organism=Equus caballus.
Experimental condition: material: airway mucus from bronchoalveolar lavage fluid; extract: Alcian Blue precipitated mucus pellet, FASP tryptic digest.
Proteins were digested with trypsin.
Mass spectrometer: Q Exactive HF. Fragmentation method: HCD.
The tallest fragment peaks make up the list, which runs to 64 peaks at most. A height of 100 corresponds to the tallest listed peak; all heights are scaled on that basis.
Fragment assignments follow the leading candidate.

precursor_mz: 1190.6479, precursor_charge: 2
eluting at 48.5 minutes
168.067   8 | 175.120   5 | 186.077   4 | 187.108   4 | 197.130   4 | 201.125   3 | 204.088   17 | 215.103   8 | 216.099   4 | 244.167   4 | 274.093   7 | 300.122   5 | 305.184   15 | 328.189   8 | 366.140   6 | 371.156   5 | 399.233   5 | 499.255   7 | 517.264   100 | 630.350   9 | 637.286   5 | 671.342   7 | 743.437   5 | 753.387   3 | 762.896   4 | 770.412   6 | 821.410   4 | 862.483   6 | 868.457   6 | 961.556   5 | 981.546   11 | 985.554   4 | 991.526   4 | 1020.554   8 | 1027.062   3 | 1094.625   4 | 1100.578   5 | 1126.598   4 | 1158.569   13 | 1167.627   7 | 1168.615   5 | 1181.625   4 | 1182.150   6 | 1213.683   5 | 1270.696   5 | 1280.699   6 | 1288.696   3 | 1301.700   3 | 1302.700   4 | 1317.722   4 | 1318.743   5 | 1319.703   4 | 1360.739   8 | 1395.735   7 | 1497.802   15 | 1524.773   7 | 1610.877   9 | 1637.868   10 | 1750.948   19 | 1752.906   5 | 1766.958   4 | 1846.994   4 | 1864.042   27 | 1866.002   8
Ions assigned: 305.184 = y3 +SAK, 517.264 = y5 +PD, 630.350 = y6 +I, 743.437 = y7 +L, 985.554 = y9 +EL, 1100.578 = y10 +D, 1213.683 = y11 +I, 1360.739 = y12 +F, 1497.802 = y13 +H, 1610.877 = y14 +I, 1766.958 = y16 +GV, 991.526 = y18^2 +TN, 1027.062 = y19^2 +A, 215.103 = b2 +DV, 328.189 = b3 +L, 399.233 = b4 +A, 671.342 = b7 +TNG, 770.412 = b8 +V, 1020.554 = b10 +IH, 1167.627 = b11 +F, 1280.699 = b12 +I, 1395.735 = b13 +D, 1524.773 = b14 +E, 762.896 = b14^2, 1637.868 = b15 +L, 1750.948 = b16 +L, 1864.042 = b17 +I, 201.125 = y2-NH3, 499.255 = y5-H2O, 753.387 = b8-NH3, 1846.994 = b17-NH3, 187.108 = a2, 1181.625 = precursor-H2O^2, 1182.150 = precursor-NH3^2, 216.099 = internal TN, 300.122 = internal PDS, 371.156 = internal PDSA
Sequences that fit:
* DVLATNGVIHFIDELLIPDSAK, very strong, 99%
Mods: none | Chemical formula: C108H174N26O34 | Backbone bonds with an ion: 16 of 21 | Organism: Equus caballus | Measured neutral mass: 2379.281 Da | Stretches of unproven order: D1-V2, T5-N6, P18-D19, S20-K22